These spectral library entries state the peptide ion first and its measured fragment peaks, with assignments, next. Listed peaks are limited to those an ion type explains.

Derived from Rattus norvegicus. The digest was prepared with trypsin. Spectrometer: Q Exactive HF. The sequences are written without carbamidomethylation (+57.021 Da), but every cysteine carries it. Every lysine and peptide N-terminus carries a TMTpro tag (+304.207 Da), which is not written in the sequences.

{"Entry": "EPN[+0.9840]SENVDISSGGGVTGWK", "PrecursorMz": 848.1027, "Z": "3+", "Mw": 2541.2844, "data": [[434.257, 75, "b1"], [451.320, 70, "y1"], [637.400, 39, "y2"], [646.336, 28, "b3"], [694.421, 72, "y3"], [733.369, 23, "b4"], [795.468, 100, "y4"], [844.400, 12, "b5-H2O"], [862.411, 34, "b5"], [976.454, 59, "b6"], [1065.602, 16, "y8"], [1075.522, 52, "b7"], [1190.549, 83, "b8"], [1239.667, 16, "y10"], [1303.635, 27, "b9"], [1390.666, 12, "b10"], [1648.752, 12, "b14"]]}
Posterior probability: 98%